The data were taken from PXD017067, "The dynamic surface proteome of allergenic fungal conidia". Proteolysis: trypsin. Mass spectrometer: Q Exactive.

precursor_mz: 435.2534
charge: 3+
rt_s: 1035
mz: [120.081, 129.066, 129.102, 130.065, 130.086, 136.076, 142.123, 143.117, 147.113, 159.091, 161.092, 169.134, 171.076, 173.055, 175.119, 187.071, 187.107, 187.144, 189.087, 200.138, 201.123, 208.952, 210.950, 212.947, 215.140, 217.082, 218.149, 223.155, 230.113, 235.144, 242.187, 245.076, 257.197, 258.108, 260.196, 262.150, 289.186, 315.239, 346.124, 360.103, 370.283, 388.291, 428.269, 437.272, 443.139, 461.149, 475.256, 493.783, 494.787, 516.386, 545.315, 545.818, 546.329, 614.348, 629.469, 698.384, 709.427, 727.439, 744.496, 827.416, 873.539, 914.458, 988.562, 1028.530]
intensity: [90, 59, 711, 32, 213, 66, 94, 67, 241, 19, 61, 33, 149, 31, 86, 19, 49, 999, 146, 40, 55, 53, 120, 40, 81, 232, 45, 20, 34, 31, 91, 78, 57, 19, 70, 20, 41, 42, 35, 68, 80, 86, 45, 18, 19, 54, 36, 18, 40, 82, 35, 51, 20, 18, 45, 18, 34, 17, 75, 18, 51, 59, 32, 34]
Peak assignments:
129.102 y1-H2O
130.086 y1-NH3
147.113 y1
187.144 a2
215.140 b2
242.187 y2-H2O
260.196 y2
315.239 y5²⁺
346.124 int(TDE)
360.103 int(DED)
370.283 y3-H2O
388.291 y3
428.269 y7-H2O²⁺
437.272 y7²⁺
461.149 int(TDED)
494.787 y8²⁺
516.386 y4
545.315 y9²⁺
629.469 y5
744.496 y6
873.539 y7
988.562 y8
Putative peptide: TITDEDLKKIK
Match confidence: secure
Mods: none | Molecular formula: C57H102N14O20 | Calculated monoisotopic mass: 1302.7395 Da | Precursor error: -0.9 ppm | Bond coverage: 9 of 10 | Residues the ladder does not order: T1-I2